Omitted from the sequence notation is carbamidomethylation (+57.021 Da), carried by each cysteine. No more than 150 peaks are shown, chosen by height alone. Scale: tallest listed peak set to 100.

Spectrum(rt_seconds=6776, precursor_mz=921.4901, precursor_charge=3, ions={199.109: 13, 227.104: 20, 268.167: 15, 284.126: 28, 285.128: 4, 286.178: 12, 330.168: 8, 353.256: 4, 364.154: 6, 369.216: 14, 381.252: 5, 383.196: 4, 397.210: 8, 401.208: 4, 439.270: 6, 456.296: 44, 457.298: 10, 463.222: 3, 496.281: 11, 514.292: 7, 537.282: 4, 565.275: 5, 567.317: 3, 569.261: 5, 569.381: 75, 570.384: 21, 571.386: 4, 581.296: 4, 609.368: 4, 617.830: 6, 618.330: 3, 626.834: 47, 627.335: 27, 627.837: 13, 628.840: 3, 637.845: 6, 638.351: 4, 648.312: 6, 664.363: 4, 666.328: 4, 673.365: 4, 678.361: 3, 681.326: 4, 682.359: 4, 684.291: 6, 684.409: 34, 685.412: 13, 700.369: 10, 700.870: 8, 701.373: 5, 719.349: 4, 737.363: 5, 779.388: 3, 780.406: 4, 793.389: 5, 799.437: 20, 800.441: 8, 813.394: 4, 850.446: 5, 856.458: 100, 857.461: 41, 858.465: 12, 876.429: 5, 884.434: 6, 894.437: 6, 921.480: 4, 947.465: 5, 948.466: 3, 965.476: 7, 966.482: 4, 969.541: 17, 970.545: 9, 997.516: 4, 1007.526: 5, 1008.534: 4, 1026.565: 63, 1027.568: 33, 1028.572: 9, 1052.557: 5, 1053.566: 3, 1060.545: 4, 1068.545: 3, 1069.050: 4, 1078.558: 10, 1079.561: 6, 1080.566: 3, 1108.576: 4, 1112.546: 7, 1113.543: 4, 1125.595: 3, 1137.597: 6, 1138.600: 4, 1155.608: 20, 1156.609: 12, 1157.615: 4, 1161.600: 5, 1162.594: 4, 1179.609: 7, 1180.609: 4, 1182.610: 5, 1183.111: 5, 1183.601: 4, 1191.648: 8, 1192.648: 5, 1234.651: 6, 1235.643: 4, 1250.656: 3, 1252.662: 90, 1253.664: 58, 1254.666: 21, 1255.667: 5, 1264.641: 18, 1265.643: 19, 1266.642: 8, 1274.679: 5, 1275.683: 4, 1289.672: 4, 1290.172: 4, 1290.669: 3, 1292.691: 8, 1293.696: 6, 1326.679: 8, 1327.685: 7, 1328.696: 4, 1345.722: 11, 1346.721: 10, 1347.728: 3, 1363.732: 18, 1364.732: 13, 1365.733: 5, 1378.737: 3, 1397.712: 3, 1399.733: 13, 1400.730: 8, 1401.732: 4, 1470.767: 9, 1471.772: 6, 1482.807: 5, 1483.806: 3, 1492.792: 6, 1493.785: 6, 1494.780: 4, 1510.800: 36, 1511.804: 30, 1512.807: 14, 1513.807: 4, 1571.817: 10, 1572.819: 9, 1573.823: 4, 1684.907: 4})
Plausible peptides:
1) LATLDLAENHLTAFPEGLGDDLPALR: 99%
Molecular formula: C123H196N32O40
Theoretical neutral mass: 2761.4287 Da
Precursor error: +7.2 ppm
Share of listed intensity explained: 82%
Bond coverage: 18 of 25
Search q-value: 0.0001
From protein: Secreted protein, putative (8033134, B7PY91)
Order not shown by the fragments: L1-A2, A7-H10, P23-R26
Annotated peaks: int PE-28 199.109, int PE 227.104, b3-18 268.167, int PEG 284.126, int PEG isotope 285.128, b3 286.178, int TLD 330.168, b4-18 381.252, int PEGL 397.210, int ATLD 401.208, y4-17 439.270, y4 456.296, y4 isotope 457.298, b5-18 496.281, b5 514.292, int PEGLGD 569.261, y5 569.381, y5 isotope 570.384, y5 2nd isotope 571.386, b6-18 609.368, y12-18^2+ 617.830, y12-18^2+ isotope 618.330, y12^2+ 626.834, y12^2+ isotope 627.335, y12^2+ 2nd isotope 627.837, b12-18^2+ 637.845, b12-18^2+ isotope 638.351, b13-18^2+ 673.365, y6 684.409, y6 isotope 685.412, y13^2+ 700.369, y13^2+ isotope 700.870, y13^2+ 2nd isotope 701.373, y7 799.437, y7 isotope 800.441, y8 856.458, y8 isotope 857.461, y8 2nd isotope 858.465, y9 969.541, y9 isotope 970.545, y10 1026.565, y10 isotope 1027.568, y10 2nd isotope 1028.572, b10-18 1060.545, y20^2+ 1068.545, y20^2+ isotope 1069.050, b10 1078.558, b10 isotope 1079.561, b10 2nd isotope 1080.566, y11-18 1137.597, y11-18 isotope 1138.600, y11 1155.608, y11 isotope 1156.609, y11 2nd isotope 1157.615, y22^2+ 1182.610, y22^2+ isotope 1183.111, b11 1191.648, b11 isotope 1192.648, y12-18 1234.651, y12 1252.662, y12 isotope 1253.664, y12 2nd isotope 1254.666, y12 3rd isotope 1255.667, b12-18 1274.679, b12-18 isotope 1275.683, y24^2+ 1289.672, y24^2+ isotope 1290.172, y24^2+ 2nd isotope 1290.669, b12 1292.691, b12 isotope 1293.696, b13-18 1345.722, b13-18 isotope 1346.721, b13-18 2nd isotope 1347.728, b13 1363.732, b13 isotope 1364.732, b13 2nd isotope 1365.733, y13 1399.733, y13 isotope 1400.730, y13 2nd isotope 1401.732, y14 1470.767, y14 isotope 1471.772, a14 1482.807, a14 isotope 1483.806, b14-18 1492.792, b14-17 1493.785, b14-17 isotope 1494.780, b14 1510.800, b14 isotope 1511.804, b14 2nd isotope 1512.807, b14 3rd isotope 1513.807, y15 1571.817, y15 isotope 1572.819, y15 2nd isotope 1573.823, y16 1684.907

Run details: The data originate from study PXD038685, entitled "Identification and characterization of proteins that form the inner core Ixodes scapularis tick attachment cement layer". Species in the dataset: Ixodes scapularis and Oryctolagus cuniculus. The study identifies proteins forming the inner core layer of Ixodes scapularis attachment cement, aiming to find targets whose disruption would prevent tick feeding. Cement was isolated by laser-capture microdissection from cryosections of rabbit skin biopsies at sites where adult female ticks had been attached for 6 h or 24 h, and proteins were identified by LC-MS/MS, with unfed tick mouthparts used for comparison. Recorded for this sample: extract: urea protein extract, trypsin digest. Proteins were subjected to digestion with trypsin. The mass spectrometer used for acquisition was Q Exactive HF.